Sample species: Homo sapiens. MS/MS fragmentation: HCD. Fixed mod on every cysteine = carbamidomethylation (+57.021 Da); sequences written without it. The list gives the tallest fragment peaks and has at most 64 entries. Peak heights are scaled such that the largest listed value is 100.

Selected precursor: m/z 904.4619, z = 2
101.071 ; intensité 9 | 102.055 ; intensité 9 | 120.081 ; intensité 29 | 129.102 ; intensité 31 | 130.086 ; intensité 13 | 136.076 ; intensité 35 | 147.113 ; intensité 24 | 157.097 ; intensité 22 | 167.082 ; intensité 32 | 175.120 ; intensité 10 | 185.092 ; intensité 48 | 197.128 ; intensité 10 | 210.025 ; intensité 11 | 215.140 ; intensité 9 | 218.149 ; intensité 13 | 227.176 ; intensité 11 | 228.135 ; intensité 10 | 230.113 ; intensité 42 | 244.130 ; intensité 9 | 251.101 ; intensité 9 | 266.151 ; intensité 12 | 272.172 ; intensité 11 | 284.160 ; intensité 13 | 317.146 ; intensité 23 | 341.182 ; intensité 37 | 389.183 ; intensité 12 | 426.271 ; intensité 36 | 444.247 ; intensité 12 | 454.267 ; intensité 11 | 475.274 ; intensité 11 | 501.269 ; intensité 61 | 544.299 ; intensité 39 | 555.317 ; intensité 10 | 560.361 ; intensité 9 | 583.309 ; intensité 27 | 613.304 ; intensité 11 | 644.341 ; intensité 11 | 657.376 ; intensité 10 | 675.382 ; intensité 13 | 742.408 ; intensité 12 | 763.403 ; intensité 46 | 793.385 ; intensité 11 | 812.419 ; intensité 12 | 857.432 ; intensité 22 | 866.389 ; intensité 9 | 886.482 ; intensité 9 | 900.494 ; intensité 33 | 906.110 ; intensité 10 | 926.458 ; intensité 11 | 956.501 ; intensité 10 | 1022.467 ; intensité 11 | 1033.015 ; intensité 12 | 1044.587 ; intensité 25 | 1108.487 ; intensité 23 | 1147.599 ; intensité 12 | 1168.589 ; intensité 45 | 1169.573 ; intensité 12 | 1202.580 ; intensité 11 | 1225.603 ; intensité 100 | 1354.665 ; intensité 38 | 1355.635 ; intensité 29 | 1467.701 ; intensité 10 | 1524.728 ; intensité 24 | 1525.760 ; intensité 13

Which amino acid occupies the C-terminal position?
Lysine (K)

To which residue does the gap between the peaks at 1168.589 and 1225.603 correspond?
Difference 57.014, in line with glycine (G) (residue mass 57.021).

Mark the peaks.
147.113,y(1) +K
218.149,y(2) +A
444.247,y(4) +PE
501.269,y(5) +G
742.408,y(7) +LQ
857.432,y(8) +D
956.501,y(9) +V
1168.589,y(11) +PD
1225.603,y(12) +G
613.304,y(12) 2+
1354.665,y(13) +E
1524.728,y(15) +GL
812.419,y(16) 2+ +V
185.092,b(2) +PS
284.160,b(3) +V
341.182,b(4) +G
454.267,b(5) +L
583.309,b(6) +E
129.102,y(1)-H2O
130.086,y(1)-NH3
167.082,b(2)-H2O
266.151,b(3)-H2O
157.097,a(2)
426.271,a(5)
555.317,a(6)
244.130,int(SVG)
101.071,imm. Q
102.055,imm. E

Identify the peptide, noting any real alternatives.
PSVGLEGPDVDLQGPEAK 99%

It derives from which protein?
Neuroblast differentiation-associated protein AHNAK (AHNAK, Q09666), residues 5213 to 5230.

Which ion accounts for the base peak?
At m/z 1225.603 the ion is y(12), which denotes the last 12 residues (GPDVDLQGPEAK), charge 1+.

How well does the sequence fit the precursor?
The computed m/z is 904.4573; the error is therefore +5.1 ppm.

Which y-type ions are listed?
y1, y2, y4, y5, y7, y8, y9, y11, y12, y13, y15 and y16.